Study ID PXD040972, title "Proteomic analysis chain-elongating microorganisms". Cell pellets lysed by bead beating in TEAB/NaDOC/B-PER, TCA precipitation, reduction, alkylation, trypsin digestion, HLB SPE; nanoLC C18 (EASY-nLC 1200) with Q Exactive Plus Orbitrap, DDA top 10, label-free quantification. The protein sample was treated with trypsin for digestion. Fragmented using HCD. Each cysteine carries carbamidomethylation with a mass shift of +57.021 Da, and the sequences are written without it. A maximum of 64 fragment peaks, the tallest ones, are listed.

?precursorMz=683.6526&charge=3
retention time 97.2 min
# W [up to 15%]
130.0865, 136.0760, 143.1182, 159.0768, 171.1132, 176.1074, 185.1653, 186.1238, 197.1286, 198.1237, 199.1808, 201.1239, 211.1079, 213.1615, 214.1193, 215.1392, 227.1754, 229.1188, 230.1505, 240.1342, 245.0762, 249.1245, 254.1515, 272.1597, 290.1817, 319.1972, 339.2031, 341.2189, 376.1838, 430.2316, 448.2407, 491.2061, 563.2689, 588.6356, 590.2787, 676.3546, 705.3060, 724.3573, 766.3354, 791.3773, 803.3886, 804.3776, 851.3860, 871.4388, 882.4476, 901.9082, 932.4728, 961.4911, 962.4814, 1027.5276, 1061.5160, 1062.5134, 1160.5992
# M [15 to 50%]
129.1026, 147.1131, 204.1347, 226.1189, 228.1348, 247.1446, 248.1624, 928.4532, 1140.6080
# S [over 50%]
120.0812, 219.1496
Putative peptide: VFTGLTADCTGLDIDEATK, carrying a sodium ion in place of a proton (+21.982 Da) at an undetermined site
Reliability: probable, 90%
Annotation: 120.08 -> Imm-F, 129.10 -> y1-H2O, 130.09 -> y1-NH3, 143.12 -> internal GL-CO, 147.11 -> y1, 159.08 -> internal TG, 171.11 -> internal GL, 197.13 -> internal LT-H2O, 201.12 -> internal LD-CO, 215.14 -> internal LT, 219.15 -> a2, 229.12 -> internal LD, 230.15 -> y2-H2O, 245.08 -> internal DE, 247.14 -> b2, 248.16 -> y2, 249.12 -> internal FT, 254.15 -> internal TGL-H2O, 272.16 -> internal TGL, 319.20 -> y3, 430.23 -> y4-H2O, 448.24 -> y4, 563.27 -> y5, 676.35 -> y6, 766.34 -> y14++, 791.38 -> y7, 851.39 -> y16++, 901.91 -> y17++, 961.49 -> y9, 1062.51 -> y10